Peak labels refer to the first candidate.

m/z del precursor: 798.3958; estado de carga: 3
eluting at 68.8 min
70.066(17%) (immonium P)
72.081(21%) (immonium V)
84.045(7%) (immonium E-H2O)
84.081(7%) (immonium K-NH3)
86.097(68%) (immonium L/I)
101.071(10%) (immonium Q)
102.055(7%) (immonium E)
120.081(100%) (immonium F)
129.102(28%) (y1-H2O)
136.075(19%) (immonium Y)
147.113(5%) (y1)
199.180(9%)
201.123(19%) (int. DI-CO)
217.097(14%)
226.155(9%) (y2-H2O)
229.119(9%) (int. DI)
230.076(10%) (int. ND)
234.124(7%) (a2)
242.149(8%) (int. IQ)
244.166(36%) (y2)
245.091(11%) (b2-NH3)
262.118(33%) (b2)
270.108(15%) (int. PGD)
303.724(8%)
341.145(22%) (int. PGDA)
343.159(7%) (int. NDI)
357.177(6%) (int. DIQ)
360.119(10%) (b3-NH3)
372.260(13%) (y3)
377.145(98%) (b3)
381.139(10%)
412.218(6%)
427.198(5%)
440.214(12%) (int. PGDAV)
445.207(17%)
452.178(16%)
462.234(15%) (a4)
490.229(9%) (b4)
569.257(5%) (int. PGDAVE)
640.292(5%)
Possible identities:
1. FNDIQPGDAVEAYIMEEVKPK: 90%
Chemical formula: C107H165N25O35S
Mass error: +1.5 ppm
Matched intensity: 88%
Bonds covered: 6 of 20
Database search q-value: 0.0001
Protein match: Translation initiation factor IF-2 (infB, A0ABM9MM95)
Position in protein: 801-821
Order taken from the database: F1-N2, Q5-V18

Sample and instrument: Taxonomy: Fructobacillus tropaeoli. enzyme=trypsin. The measurements used Q Exactive HF as the mass spectrometer and HCD for fragmentation.